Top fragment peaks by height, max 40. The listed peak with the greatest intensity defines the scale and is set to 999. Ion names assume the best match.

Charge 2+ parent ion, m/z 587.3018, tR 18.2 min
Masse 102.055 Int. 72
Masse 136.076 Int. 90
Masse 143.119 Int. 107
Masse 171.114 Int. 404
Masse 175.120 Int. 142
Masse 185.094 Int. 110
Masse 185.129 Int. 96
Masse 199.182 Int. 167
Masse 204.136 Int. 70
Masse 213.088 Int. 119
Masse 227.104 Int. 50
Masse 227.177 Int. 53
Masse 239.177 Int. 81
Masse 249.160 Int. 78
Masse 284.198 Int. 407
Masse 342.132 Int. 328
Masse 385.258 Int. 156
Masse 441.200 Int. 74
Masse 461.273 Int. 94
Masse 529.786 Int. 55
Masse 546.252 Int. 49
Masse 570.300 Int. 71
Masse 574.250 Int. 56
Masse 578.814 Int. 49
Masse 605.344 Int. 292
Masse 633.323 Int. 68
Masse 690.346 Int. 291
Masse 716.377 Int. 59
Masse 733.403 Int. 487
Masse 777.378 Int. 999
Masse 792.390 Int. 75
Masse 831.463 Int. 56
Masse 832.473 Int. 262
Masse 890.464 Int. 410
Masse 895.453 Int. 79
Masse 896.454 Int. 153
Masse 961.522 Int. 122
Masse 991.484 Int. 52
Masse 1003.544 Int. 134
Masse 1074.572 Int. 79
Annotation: 175.120 (y1 +R) | 385.258 (y3 +PI) | 605.344 (y5 +GY) | 733.403 (y6 +Q) | 832.473 (y7 +V) | 961.522 (y8 +E) | 529.786 (y9++ +P) | 213.088 (b2 +DP) | 342.132 (b3 +E) | 441.200 (b4 +V) | 716.377 (y6-NH3) | 185.094 (a2) | 102.055 (immonium E) | 136.076 (immonium Y)
Sequences that fit:
* DPEVQGYPIR, 0.99
Mods: none; Molecular formula: C52H80N14O17; Calculated monoisotopic mass: 1172.5826 Da; Share of listed intensity explained: 36%; Bonds covered: 7 of 9; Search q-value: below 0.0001; From protein: Ketoisovalerate oxidoreductase subunit VorA (DEACI_2535, A0A8S0XY86); Measured neutral mass: 1172.589 Da

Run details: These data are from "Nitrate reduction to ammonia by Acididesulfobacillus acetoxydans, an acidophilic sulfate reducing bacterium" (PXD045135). Species of origin: Acididesulfobacillus acetoxydans. Conditions of this sample: strain: DSM 29876; material: cells; medium: anoxic basal medium with glycerol and yeast extract; time: mid-exponential phase; treatment: nitrate as electron acceptor (20 mM nitrate). The digestion used trypsin. Instrument: Orbitrap Exploris 480 (fragmentation by HCD).